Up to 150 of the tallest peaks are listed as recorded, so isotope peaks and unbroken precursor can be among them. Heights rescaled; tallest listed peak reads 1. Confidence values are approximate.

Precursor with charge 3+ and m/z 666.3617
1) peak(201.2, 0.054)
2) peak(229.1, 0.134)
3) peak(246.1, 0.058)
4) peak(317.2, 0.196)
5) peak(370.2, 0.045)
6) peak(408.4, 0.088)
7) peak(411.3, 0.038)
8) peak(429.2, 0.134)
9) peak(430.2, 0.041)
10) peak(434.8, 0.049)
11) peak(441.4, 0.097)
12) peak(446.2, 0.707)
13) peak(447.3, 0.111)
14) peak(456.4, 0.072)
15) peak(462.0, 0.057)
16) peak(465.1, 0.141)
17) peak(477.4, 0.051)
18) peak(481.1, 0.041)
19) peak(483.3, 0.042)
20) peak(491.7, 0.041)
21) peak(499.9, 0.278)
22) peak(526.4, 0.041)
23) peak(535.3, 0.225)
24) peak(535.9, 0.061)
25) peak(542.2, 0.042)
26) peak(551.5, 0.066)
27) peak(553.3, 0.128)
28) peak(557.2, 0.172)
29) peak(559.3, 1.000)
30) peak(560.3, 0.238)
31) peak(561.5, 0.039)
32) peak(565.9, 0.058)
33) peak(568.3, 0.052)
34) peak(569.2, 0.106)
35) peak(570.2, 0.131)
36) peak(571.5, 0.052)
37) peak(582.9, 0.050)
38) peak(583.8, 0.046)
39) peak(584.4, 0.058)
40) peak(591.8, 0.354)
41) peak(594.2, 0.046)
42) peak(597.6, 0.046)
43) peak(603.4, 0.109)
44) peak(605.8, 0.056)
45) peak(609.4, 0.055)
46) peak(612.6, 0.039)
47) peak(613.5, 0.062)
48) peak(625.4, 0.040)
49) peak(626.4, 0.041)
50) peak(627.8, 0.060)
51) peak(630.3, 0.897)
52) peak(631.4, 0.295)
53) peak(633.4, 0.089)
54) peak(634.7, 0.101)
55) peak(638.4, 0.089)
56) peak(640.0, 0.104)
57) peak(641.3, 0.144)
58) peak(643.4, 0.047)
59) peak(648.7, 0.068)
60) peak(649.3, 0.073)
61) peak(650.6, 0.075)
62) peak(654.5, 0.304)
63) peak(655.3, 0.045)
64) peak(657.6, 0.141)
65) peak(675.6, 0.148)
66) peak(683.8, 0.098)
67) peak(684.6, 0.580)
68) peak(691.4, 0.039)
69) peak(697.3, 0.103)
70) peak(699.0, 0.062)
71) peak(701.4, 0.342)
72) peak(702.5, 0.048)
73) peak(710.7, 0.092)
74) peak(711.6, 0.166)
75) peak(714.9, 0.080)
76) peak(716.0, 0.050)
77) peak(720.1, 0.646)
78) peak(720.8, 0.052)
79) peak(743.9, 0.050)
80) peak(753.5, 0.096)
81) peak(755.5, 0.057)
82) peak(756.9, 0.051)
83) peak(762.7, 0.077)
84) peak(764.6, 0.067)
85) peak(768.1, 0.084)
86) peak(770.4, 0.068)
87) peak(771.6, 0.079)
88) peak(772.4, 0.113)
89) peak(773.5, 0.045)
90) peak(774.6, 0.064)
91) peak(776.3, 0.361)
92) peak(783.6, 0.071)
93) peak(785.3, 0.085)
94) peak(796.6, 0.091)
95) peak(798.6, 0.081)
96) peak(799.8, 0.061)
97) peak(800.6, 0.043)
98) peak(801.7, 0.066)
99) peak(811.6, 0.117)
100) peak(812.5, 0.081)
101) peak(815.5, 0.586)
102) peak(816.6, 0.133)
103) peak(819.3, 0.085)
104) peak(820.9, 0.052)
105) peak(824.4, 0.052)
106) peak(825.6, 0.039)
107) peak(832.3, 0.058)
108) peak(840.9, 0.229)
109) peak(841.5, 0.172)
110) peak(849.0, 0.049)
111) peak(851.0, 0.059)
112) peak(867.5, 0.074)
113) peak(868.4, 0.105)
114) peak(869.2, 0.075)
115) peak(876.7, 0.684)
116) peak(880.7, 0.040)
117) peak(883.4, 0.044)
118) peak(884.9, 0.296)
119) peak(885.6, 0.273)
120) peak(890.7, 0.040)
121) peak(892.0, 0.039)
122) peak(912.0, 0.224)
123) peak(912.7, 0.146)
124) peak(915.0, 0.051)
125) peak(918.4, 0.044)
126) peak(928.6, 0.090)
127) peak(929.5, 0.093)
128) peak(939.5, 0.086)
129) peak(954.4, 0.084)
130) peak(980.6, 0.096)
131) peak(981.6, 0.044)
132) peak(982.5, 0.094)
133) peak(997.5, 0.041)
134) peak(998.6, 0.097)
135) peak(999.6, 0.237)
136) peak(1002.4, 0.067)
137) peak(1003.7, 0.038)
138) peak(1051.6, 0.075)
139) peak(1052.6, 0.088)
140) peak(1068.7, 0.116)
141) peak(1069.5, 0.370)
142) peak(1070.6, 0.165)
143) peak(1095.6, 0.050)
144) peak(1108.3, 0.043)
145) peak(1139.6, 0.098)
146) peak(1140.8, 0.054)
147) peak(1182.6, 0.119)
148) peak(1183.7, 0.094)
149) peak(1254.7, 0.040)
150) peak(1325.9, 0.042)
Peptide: DIAEQTNLLALNAAIEAAR
Estimated probability: 65%
Also possible: EIADQTNLLALNAAIEAAR - 35%
Marked peaks for the leading candidate: a2 201.2 | y2 246.1 | y3 317.2 | y8²⁺ 408.4 | b4 429.2 | b4 13C 430.2 | y4 446.2 | y4 13C 447.3 | b9²⁺ 499.9 | b10²⁺ 535.3 | b5 557.2 | y5 559.3 | y5 13C 560.3 | b11²⁺ 591.8 | y6 630.3 | y6 13C 631.4 | b12-H2O²⁺ 640.0 | b6-NH3 641.3 | b13-H2O²⁺ 675.6 | b13²⁺ 684.6 | y7 701.4 | y7 13C 702.5 | b14²⁺ 720.1 | b7 772.4 | b7 13C 773.5 | b15²⁺ 776.3 | y15²⁺ 785.3 | y8 815.5 | y8 13C 816.6 | b8-NH3 868.4 | b8-NH3 13C 869.2 | b17²⁺ 876.7 | y17²⁺ 884.9 | b18²⁺ 912.0 | y9 928.6 | y10-NH3 982.5 | b9 998.6 | y10 999.6 | b10 1069.5 | b10 13C 1070.6 | b11 1182.6 | b11 13C 1183.7

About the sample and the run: Sample details: organism: groundwater microbial community; material: filtered groundwater biomass; setting: high-CO2 cold-water geyser groundwater; extract: SDS protein extract, in-gel tryptic digest. Digest: trypsin. Spectra from LTQ Orbitrap Elite, fragmentation method CID. Fragment masses are of low resolution, good to about 0.5 m/z.